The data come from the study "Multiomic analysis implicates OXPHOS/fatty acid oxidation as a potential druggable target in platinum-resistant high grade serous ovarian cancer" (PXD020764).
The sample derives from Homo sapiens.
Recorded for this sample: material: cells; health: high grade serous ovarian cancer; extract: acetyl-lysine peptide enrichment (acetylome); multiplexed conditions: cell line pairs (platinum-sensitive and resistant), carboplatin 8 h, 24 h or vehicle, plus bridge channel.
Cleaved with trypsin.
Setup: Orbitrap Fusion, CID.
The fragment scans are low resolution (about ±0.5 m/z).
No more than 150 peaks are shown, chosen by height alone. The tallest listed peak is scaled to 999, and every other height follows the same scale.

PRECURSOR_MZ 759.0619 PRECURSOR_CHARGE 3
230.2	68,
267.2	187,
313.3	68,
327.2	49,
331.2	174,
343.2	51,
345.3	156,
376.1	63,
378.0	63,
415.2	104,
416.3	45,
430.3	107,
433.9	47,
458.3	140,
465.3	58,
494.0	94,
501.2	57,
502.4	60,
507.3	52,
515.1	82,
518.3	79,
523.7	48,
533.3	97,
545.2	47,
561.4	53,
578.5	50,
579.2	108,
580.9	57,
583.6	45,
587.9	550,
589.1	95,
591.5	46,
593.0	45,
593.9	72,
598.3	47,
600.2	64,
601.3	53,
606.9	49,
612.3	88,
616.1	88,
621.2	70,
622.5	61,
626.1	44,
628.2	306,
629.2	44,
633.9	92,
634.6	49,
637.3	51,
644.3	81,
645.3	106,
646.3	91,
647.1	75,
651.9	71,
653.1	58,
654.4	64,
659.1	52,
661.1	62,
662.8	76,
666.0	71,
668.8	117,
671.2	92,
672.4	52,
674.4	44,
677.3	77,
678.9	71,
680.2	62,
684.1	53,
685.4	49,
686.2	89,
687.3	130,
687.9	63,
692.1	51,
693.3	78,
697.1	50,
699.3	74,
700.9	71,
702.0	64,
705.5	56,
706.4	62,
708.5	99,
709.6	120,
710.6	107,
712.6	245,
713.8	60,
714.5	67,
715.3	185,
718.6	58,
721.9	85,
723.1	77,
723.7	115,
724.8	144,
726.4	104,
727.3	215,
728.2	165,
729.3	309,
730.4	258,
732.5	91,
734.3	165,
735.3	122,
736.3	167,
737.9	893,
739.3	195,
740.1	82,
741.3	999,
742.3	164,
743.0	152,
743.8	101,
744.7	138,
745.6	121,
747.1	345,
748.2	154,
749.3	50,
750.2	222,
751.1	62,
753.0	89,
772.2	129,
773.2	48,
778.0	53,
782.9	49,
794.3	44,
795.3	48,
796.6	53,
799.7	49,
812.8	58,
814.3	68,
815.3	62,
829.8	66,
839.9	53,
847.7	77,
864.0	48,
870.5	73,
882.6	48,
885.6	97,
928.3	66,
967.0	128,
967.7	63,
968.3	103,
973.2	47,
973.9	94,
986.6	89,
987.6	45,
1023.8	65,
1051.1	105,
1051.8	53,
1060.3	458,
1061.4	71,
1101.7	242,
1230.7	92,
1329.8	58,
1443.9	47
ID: [TMT6plex]-ISAK[Acetyl]TLTDEVNSPDSDRR (almost certain)
PTMs: a TMT 6/10/11-plex tag on the N-terminus and acetylation on K4 | Formula: C91[13C]4H160N27[15N]O36 | Explained intensity: 16% | Source protein: SWI/SNF complex subunit SMARCC2 (SMARCC2, Q8TAQ2) | Location: 272-289 | Residues the ladder does not order: K4-L6, S12-D14, S15-D16
Fragment matches:
267.2	y(4)(2+)
331.2	y(2)
343.2	b(1)
430.3	b(2)
494.0	b(7)(2+)
501.2	b(3)
533.3	y(4)
587.9	y(10)(2+)
616.1	b(9)(2+) or y(16)(3+)
645.3	y(11)(2+) or y(17)(3+)
727.3	y(6)-H2O
885.6	b(6)
967.0	y(17)(2+)
986.6	b(7)
987.6	b(7) 13C
1051.1	b(17)(2+)
1101.7	b(8)
1230.7	b(9)
1329.8	b(10)
1443.9	b(11)